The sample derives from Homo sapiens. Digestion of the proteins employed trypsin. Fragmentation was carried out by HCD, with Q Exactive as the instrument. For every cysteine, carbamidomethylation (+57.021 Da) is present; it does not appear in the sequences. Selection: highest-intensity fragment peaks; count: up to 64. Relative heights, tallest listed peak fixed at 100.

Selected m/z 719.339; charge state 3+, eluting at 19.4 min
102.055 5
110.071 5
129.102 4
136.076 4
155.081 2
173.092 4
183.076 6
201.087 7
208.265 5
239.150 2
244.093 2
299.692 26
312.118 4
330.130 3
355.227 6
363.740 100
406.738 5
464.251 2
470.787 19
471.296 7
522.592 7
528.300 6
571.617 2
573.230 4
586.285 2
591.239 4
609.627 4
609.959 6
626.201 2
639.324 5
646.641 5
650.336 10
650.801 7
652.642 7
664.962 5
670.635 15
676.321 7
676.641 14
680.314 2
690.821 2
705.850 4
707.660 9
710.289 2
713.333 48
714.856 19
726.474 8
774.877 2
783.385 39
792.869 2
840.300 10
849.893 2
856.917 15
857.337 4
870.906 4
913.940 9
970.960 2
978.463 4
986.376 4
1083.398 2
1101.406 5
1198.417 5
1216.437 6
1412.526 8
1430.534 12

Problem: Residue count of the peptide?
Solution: Length: 18 residues.

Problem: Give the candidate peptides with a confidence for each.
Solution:
#1 EAENFHEEDDVDVRPARK (prob. 99%)

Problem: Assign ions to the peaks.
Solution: 102.055 = a1, 110.071 = imm(H), 129.102 = y1-H2O, 173.092 = a2, 183.076 = b2-H2O, 201.087 = b2, 244.093 = internal EN, 312.118 = b3-H2O, 330.130 = b3, 355.227 = y6-NH3^2+, 363.740 = y6^2+, 470.787 = y8^2+, 471.296 = y4, 528.300 = y9^2+, 573.230 = b5-H2O, 591.239 = b5, 609.627 = y15^3+, 609.959 = y15^3+ M+1, 650.336 = y11^2+, 652.642 = y16^3+, 676.321 = y17^3+, 705.850 = y12-H2O^2+, 710.289 = b6-H2O, 713.333 = prec-H2O^3+, 714.856 = y12^2+, 726.474 = y6, 774.877 = y13-NH3^2+, 783.385 = y13^2+, 856.917 = y14^2+, 857.337 = b7, 913.940 = y15^2+, 978.463 = y16^2+, 986.376 = b8, 1083.398 = b9-H2O, 1101.406 = b9, 1198.417 = b10-H2O, 1216.437 = b10, 1412.526 = b12-H2O, 1430.534 = b12